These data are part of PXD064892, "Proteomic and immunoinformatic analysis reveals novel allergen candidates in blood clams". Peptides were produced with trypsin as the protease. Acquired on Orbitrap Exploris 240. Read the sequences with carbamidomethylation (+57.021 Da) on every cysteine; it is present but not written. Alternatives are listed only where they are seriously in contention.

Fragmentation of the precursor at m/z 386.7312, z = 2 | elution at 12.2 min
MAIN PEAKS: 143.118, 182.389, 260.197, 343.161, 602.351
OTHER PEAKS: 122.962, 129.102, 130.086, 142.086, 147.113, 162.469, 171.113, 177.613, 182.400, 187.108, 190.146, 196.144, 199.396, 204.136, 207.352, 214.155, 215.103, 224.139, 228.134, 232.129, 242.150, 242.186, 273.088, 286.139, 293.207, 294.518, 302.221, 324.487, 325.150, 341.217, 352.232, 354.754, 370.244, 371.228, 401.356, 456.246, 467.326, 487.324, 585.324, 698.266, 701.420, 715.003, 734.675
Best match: AVDVQIK (0.40) or AVDVQLK (0.40) or AVDNIIK (0.15)
Observed mass: 771.448 Da
Peak assignments (top candidate): 147.113 -> y1, 260.197 -> y2, 487.324 -> y4, 602.351 -> y5, 701.420 -> y6, 171.113 -> b2, 286.139 -> b3, 129.102 -> y1-H2O, 130.086 -> y1-NH3, 242.186 -> y2-H2O, 370.244 -> y3-H2O, 371.228 -> y3-NH3, 585.324 -> y5-NH3, 143.118 -> a2, 187.108 -> int. VD-CO, 214.155 -> int. QI-CO, 215.103 -> int. VD, 228.134 -> int. VQ, 242.150 -> int. QI, 341.217 -> int. VQI, 343.161 -> int. DVQ, 456.246 -> int. DVQI